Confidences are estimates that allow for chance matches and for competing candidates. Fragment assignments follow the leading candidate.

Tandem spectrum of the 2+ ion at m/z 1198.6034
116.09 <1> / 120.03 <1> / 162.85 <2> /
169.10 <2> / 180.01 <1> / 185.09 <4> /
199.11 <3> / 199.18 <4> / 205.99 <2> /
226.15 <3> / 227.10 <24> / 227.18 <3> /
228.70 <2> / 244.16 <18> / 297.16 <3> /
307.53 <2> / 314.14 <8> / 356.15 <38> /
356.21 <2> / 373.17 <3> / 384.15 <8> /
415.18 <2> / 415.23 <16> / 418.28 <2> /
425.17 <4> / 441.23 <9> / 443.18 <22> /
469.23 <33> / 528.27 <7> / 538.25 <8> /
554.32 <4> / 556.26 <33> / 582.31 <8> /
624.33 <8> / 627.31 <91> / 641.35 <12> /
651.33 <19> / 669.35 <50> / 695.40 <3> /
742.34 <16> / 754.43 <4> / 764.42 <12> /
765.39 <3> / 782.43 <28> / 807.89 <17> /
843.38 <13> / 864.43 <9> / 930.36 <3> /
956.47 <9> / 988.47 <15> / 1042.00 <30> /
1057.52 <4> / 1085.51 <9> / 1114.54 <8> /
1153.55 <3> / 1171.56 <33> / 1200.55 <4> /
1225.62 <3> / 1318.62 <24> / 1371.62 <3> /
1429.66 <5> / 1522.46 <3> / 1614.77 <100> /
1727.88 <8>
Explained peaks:
169.10 → int PA
185.09 → int SP
199.11 → int PE-CO
199.18 → a2
226.15 → y2-H2O
227.10 → int PE
227.18 → b2
244.16 → y2
297.16 → int PAQ
314.14 → int SPE
356.15 → int PEE
384.15 → int PDGN
415.23 → y4
443.18 → int SPEE
469.23 → int PEEL
627.31 → y6
641.35 → a6
651.33 → b6-H2O
669.35 → b6
742.34 → y7
764.42 → b7-H2O
782.43 → b7
807.89 → y16 2+
843.38 → y8
864.43 → y17 2+
956.47 → y9
1042.00 → y20 2+
1057.52 → y10
1085.51 → y21 2+
1114.54 → y11
1153.55 → y12-H2O
1171.56 → y12
1318.62 → y13
1429.66 → y14-NH3
1614.77 → y16
1727.88 → y17
Assignment: LISPEELPAQFGGTLTDPDGNPK (0.99)
Mods: none | Formula: C106H166N26O37 | Mass error: +0.6 ppm | Intensity explained: 83% | Precursor neutral mass: 2395.192 Da | Residues whose order the peaks leave open: P4-E6, P8-Q10, P18-D19, G20-N21, P22-K23

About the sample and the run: The sample comes from Homo sapiens. enzyme=trypsin. MS/MS fragmentation: HCD.